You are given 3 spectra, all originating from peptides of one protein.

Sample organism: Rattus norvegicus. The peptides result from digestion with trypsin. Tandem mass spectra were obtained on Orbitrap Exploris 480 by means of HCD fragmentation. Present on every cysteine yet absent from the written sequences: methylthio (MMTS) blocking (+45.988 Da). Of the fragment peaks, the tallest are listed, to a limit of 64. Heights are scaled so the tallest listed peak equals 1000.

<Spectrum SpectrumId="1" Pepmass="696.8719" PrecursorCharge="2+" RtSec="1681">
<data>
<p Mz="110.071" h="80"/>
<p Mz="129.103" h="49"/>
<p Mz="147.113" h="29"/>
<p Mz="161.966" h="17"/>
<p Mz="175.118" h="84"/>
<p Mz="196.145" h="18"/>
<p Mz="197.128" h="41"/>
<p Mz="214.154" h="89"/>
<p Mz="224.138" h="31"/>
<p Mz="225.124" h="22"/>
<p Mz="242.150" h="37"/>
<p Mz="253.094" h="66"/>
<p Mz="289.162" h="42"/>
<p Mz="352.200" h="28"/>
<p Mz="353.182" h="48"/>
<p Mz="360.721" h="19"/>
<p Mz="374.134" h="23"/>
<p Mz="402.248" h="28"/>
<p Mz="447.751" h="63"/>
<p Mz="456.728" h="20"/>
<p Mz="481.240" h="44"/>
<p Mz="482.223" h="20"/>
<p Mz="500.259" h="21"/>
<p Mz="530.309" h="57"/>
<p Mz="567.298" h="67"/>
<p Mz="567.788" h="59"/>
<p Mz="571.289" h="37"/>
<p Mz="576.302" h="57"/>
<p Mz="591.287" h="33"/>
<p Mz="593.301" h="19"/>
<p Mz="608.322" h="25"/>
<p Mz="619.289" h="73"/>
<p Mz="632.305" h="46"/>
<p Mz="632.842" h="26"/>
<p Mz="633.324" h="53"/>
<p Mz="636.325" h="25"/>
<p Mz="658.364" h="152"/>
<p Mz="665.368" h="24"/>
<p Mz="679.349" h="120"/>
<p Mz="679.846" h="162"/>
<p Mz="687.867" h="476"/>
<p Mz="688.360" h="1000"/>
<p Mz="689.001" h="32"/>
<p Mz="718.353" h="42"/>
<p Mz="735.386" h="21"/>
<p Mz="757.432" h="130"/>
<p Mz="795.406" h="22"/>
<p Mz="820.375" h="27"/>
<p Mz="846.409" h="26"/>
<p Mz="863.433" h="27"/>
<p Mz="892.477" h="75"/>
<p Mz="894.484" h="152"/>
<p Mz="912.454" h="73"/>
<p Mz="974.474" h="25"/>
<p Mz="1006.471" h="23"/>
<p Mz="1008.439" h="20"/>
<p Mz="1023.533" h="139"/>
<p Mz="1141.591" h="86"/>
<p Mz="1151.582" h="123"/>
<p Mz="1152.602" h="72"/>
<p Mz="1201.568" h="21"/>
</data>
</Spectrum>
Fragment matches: [(175.118, "y1"), (289.162, "y2"), (402.248, "y3"), (530.309, "y4"), (658.364, "y5"), (757.432, "y6"), (894.484, "y7"), (447.751, "y7(2+)"), (1023.533, "y8"), (1151.582, "y9"), (576.302, "y9(2+)"), (632.842, "y10(2+)"), (242.150, "b2"), (735.386, "b6"), (863.433, "b7"), (567.298, "y9-H2O(2+)"), (567.788, "y9-NH3(2+)"), (224.138, "b2-H2O"), (225.124, "b2-NH3"), (352.200, "b3-H2O"), (353.182, "b3-NH3"), (481.240, "b4-H2O"), (482.223, "b4-NH3"), (619.289, "b5-NH3"), (718.353, "b6-NH3"), (846.409, "b7-NH3"), (974.474, "b8-NH3"), (214.154, "a2"), (687.867, "precursor-H2O(2+)"), (688.360, "precursor-NH3(2+)"), (110.071, "immonium H")]
Assignment: QLQEHVQQLNR (high)

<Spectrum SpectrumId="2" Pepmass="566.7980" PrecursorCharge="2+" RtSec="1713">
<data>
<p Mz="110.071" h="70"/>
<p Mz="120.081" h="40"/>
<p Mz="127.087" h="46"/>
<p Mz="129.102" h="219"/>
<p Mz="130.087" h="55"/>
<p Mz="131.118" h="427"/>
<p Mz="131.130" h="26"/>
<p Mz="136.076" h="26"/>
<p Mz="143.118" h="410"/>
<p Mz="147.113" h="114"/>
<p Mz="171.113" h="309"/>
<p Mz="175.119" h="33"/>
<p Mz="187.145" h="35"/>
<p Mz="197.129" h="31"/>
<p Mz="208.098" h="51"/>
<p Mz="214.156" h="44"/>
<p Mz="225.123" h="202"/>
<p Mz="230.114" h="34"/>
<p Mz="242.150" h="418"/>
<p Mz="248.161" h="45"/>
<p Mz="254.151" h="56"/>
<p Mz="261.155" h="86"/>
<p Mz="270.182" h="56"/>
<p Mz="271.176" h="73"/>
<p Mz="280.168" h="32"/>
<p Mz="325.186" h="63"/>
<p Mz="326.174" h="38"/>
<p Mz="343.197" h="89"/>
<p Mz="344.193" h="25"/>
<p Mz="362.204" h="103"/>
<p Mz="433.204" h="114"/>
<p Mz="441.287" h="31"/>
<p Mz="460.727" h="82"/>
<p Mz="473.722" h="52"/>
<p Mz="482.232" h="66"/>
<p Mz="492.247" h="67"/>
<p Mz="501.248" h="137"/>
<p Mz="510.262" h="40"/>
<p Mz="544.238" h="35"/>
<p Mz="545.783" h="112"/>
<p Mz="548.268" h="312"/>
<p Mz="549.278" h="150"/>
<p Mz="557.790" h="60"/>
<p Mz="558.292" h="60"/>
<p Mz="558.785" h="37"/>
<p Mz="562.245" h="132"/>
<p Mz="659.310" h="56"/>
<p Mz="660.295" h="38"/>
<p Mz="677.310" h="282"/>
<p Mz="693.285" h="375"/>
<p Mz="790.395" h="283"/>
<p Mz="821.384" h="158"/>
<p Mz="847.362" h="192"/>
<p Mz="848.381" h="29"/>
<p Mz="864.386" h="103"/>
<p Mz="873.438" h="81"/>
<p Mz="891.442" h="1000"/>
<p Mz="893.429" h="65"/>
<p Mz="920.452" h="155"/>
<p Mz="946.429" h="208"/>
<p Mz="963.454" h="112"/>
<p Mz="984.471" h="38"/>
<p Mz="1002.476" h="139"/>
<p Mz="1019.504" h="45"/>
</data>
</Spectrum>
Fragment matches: [(147.113, "y1"), (248.161, "y2"), (362.204, "y3"), (548.268, "y5"), (677.310, "y6"), (790.395, "y7"), (891.442, "y8"), (1019.504, "y9"), (242.150, "b2"), (343.197, "b3"), (129.102, "y1-H2O"), (130.087, "y1-NH3"), (344.193, "y3-H2O"), (873.438, "y8-H2O"), (1002.476, "y9-NH3"), (501.248, "y9-H2O(2+)"), (225.123, "b2-NH3"), (325.186, "b3-H2O"), (326.174, "b3-NH3"), (214.156, "a2"), (557.790, "precursor-H2O(2+)"), (230.114, "internal-QT"), (558.292, "precursor-H2O(2+) isotope")]
Assignment: LQTLEGENTK (high)

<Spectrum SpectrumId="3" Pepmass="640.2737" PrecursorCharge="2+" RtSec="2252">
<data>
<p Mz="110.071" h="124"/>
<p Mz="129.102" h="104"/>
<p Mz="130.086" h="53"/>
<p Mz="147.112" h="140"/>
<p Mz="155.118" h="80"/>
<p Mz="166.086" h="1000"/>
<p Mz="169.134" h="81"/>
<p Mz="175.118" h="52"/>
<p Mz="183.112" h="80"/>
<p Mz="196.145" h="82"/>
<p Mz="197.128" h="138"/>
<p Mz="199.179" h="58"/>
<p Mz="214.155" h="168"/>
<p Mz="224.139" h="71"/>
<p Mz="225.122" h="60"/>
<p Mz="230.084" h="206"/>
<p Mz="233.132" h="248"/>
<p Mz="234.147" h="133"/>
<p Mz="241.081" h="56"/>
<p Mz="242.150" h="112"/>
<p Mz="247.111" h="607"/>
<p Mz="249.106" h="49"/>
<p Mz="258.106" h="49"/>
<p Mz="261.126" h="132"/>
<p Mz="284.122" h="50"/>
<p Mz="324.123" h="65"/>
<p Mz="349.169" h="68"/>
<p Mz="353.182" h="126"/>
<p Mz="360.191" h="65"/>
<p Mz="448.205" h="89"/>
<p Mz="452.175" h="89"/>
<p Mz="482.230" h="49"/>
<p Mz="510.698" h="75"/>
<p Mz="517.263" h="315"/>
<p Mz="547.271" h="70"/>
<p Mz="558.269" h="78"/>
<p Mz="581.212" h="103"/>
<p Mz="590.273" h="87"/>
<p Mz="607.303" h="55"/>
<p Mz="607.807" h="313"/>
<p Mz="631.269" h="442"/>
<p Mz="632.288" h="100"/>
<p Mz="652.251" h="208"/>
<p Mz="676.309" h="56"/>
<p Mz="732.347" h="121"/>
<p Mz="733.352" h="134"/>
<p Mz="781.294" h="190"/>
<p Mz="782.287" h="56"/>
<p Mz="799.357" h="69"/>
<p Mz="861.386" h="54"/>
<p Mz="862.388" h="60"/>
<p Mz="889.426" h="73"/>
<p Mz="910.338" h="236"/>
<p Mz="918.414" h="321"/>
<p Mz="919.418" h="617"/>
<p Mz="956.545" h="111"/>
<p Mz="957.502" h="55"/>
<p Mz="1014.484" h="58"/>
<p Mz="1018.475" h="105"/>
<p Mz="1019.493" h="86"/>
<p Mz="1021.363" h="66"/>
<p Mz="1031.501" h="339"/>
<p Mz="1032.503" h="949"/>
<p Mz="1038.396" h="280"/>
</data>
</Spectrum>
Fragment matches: [(175.118, "y1"), (452.175, "y3"), (581.212, "y4"), (652.251, "y5"), (781.294, "y6"), (910.338, "y7"), (1038.396, "y8"), (242.150, "b2"), (1021.363, "y8-NH3"), (510.698, "y8-H2O(2+)"), (224.139, "b2-H2O"), (225.122, "b2-NH3"), (353.182, "b3-NH3"), (482.230, "b4-NH3"), (214.155, "a2"), (631.269, "precursor-H2O(2+)")]
Assignment: QLQEEAEQCR (high)

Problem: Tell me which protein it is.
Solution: FYVE and coiled-coil domain-containing protein 1 (Fyco1, D3Z9D2).

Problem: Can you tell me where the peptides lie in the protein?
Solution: QLQEHVQQLNR (247-257), LQTLEGENTK (397-406), QLQEEAEQCR (689-698).

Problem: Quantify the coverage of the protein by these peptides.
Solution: They account for 31 of the protein's 1451 residues (2%).